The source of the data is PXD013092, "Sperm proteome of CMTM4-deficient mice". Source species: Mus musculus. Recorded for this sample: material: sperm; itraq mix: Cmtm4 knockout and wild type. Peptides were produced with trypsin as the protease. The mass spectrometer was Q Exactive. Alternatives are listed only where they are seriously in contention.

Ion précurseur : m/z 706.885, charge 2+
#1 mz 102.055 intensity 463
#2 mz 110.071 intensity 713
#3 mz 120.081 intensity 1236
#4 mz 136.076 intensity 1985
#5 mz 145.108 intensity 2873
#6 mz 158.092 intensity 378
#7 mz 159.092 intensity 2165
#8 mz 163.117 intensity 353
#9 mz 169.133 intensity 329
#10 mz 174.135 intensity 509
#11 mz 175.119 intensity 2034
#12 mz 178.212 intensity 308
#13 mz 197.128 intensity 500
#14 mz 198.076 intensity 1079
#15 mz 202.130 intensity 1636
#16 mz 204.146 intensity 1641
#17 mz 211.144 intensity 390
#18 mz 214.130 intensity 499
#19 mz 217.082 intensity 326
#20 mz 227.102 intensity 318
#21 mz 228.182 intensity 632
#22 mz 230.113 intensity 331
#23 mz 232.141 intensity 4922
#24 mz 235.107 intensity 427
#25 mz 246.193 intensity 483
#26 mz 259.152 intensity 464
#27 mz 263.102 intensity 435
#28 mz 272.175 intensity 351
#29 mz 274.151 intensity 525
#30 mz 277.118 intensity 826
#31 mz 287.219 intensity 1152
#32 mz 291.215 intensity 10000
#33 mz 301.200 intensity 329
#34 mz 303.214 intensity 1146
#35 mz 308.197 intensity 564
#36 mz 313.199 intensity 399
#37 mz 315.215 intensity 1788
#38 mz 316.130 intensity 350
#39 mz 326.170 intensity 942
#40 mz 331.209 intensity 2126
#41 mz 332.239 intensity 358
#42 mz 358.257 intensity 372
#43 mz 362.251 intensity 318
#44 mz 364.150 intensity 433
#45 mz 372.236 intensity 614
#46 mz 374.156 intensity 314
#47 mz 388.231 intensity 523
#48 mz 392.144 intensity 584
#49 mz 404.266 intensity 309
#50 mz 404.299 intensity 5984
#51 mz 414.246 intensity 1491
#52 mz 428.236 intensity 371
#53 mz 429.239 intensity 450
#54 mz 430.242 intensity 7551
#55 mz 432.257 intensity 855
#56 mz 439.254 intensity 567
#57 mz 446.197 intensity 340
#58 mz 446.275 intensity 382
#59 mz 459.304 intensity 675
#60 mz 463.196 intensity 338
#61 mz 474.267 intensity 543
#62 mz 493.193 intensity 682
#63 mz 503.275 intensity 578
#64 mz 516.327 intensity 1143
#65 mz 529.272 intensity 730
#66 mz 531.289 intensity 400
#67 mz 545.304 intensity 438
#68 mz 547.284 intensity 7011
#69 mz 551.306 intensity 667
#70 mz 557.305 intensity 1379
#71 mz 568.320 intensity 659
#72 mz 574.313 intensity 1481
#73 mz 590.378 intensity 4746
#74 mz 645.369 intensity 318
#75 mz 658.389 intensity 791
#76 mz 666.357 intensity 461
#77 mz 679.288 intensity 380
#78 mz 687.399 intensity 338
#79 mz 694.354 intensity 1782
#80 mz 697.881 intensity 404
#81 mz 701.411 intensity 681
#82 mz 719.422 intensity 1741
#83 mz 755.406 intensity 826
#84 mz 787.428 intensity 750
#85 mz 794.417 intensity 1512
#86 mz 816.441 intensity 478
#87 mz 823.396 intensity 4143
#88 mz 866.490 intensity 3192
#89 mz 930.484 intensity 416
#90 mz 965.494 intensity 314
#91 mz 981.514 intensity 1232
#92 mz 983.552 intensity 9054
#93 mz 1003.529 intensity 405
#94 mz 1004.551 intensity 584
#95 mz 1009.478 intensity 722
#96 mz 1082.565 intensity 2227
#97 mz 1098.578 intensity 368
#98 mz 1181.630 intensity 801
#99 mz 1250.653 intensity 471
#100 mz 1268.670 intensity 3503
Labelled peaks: 291.215: y1, 404.299: y2, 590.378: y3, 719.422: y4, 866.490: y5, 981.514: y6, 1082.565: y7, 1181.630: y8, 232.141: b1, 331.209: b2, 432.257: b3, 547.284: b4, 694.354: b5, 823.396: b6, 1009.478: b7, 701.411: y4-H2O, 313.199: b2-H2O, 414.246: b3-H2O, 529.272: b4-H2O, 204.146: a1, 303.214: a2, 404.266: a3, 666.357: a5, 697.881: precursor-H2O^2, 217.082: internal-TD, 235.107: internal-DF-CO, 263.102: internal-DF, 277.118: internal-FE, 316.130: internal-EW, 364.150: internal-TDF, 392.144: internal-DFE, 463.196: internal-FEW, 493.193: internal-TDFE, 102.055: Imm-E, 120.081: Imm-F, 159.092: Imm-W, 145.108: intact tag
Likeliest peptide: (itraq4)-SVTDFEWLK(itraq4)
Reliability: 0.99
Modified residues: an iTRAQ 4-plex tag on the N-terminus and an iTRAQ 4-plex tag on K9; Molecular formula: C61[13C]6H101N13[15N]2O18; Calculated mass: 1411.7591 Da; Explained intensity: 54%; Bonds covered: 8 of 8; Protein match: Dynein axonemal heavy chain 8 (Dnah8, Q91XQ0); Residues: 2017-2025; Species: Mus musculus; Neutral mass: 1411.755 Da; Order not fixed by the main ion series: none